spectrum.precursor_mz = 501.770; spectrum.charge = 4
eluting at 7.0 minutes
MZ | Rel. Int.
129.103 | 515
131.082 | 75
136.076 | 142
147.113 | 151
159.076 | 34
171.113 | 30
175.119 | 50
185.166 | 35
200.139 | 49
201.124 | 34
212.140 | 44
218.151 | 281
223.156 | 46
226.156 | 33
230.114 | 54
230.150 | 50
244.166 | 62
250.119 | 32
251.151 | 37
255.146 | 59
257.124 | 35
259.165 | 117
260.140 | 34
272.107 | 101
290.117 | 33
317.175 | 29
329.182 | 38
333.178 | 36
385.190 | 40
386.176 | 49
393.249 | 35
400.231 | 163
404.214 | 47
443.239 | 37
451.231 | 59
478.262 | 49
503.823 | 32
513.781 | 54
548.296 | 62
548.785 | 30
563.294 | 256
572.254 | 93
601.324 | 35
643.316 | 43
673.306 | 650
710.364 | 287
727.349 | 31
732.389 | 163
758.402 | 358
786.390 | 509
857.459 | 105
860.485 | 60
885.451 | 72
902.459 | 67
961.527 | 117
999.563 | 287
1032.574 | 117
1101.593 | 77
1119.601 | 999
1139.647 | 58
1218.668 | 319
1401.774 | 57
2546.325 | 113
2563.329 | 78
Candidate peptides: {"TWRNDLVSATKTQVADAK": "99%"}
Modifications: none
Chemical formula: C86H142N26O29
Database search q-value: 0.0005
Measured neutral mass: 2003.051 Da
Assigned peaks: [(129.103, "y1-H2O"), (131.082, "internal SA-CO"), (147.113, "y1"), (159.076, "internal SA"), (171.113, "internal VA"), (200.139, "y2-H2O"), (201.124, "y2-NH3"), (212.140, "internal TK-H2O"), (218.151, "y2"), (230.114, "internal TQ"), (230.150, "internal TK"), (260.140, "a2"), (329.182, "internal TQV"), (333.178, "y3"), (386.176, "internal RND"), (404.214, "y4"), (572.254, "internal WRND"), (601.324, "y12-NH3^2"), (673.306, "b5"), (732.389, "y7"), (786.390, "b6"), (857.459, "a7"), (860.485, "y8"), (885.451, "b7"), (961.527, "y9"), (1032.574, "y10"), (1101.593, "y11-H2O"), (1119.601, "y11"), (1218.668, "y12")]
Looks chimeric with: CSVFYGAPR (2+, m/z 500.24): y1 175.119, b3 290.117, y4 400.231, y5 563.294, y6 710.364

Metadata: Digestion was done with trypsin. MS used: Q Exactive.